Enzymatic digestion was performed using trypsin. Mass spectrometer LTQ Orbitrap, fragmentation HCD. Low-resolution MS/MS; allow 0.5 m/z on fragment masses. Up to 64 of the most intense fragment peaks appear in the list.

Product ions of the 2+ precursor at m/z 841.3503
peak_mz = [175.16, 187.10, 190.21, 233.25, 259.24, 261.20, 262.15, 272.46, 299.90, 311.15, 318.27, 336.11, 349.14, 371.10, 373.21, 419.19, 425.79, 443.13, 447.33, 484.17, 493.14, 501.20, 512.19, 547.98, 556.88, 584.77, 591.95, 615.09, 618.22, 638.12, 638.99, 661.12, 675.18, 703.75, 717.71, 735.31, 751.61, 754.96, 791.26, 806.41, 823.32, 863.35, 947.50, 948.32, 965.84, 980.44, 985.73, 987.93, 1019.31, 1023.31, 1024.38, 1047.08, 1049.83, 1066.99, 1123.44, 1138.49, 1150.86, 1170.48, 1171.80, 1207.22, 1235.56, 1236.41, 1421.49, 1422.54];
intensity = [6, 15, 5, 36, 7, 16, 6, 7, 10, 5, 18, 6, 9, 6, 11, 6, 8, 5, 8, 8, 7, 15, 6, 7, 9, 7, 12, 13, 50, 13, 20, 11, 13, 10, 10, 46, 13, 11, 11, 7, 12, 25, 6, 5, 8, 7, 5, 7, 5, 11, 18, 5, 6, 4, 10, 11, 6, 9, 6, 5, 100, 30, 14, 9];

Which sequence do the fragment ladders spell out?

Taking the precursor at m/z 841.3503 with its charge of 2+, we get a neutral mass of 1680.686 Da.

y ladder as read from the C-terminus, with water plus a proton (19.018) as the base:
y1 175.16: +156.14 = R
y3 349.14: +173.98 = maybe S + S
y5 638.12: +288.98 = a gap that may be C(+57.02) + E (this step gives no order)
y6 735.31: +97.19 = P
y7 806.41: +71.10 = A
y8 863.35: +56.94 = G
y9 1023.31: +159.96 = C(+57.02)
y10 1138.49: +115.18 = D
y11 1235.56: +97.07 = P
y? 1421.49: +185.93 = a gap that may be W, or A + D, or E + G, or S + V (this step gives no order)
From the last y ion up to MH+: 260.20 = a gap that may be E + M, or F + L/I, or L/I + M(+15.99), or P + Y (this step gives no order)

b series | from N-terminus | start H+ (1.007):
b2 261.20: +260.19 = a gap that may be E + M, or F + L/I, or L/I + M(+15.99), or P + Y (this step gives no order)
b3 318.27: +57.07 = G
b4 447.33: +129.06 = E
b? 947.50: +500.17 = a stretch of undetermined residues

So far the sequence reads {260.19}GEPDC[+57.0215]GAP{288.98}{173.98}R, with masses in place of the unread parts.

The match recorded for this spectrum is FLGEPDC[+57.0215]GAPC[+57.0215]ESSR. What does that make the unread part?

260.19 Da is FL, whose residues add up to 260.152.
288.98 Da is C[+57.0215]E, whose residues add up to 289.073.
173.98 Da is SS, whose residues add up to 174.064.
Whole peptide: calculated 1680.687 Da, measured 1680.686.

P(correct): 99%
Peak annotations: 175.16 y1, 233.25 a2, 261.20 b2, 318.27 b3, 349.14 y3, 419.19 a4, 447.33 b4, 512.19 y9++, 618.22 y11++, 638.12 y5, 735.31 y6, 791.26 a7, 806.41 y7, 863.35 y8, 947.50 b9, 1023.31 y9, 1138.49 y10, 1235.56 y11, 1236.41 y11 iso1, 1421.49 y13, 1422.54 y13 iso1